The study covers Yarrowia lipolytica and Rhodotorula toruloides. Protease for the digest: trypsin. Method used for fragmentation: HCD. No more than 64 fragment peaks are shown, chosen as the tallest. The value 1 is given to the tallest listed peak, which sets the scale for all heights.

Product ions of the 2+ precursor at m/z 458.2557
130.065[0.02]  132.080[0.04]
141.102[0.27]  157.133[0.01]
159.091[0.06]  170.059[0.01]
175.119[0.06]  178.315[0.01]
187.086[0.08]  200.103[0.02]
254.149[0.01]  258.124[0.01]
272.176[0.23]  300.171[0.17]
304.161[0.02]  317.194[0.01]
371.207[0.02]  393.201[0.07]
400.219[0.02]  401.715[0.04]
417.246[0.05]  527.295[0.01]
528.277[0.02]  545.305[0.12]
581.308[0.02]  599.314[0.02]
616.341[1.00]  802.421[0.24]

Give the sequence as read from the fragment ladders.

The precursor ion at m/z 458.2557 carries charge 2+, so its neutral mass is 914.497 Da.

y ladder (C-terminus first), start = water + proton (19.018):
y1 175.119: +156.101 = R
y2 304.161: +129.042 = E
y3 417.246: +113.085 = L/I
y4 545.305: +128.059 = Q
y5 616.341: +71.036 = A
y6 802.421: +186.080 = W
From: last y ion; to: whole peptide (MH+); difference: 113.08 = L/I

b series | from N-terminus | start H+ (1.007):
b2 300.171: +299.164 = a gap, perhaps L/I + W
b3 371.207: +71.036 = A

Assigned peptide LWAQLER, theoretical mass 914.497 Da. The ladders do not distinguish L from I.

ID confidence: very strong, 99%
Annotation: 159.091: immonium W, 175.119: y(1), 200.103: internal AQ, 258.124: internal WA, 272.176: a(2), 300.171: b(2), 304.161: y(2), 371.207: b(3), 393.201: y(6)-NH3++, 400.219: y(3)-NH3, 401.715: y(6)++, 417.246: y(3), 527.295: y(4)-H2O, 528.277: y(4)-NH3, 545.305: y(4), 599.314: y(5)-NH3, 616.341: y(5), 802.421: y(6)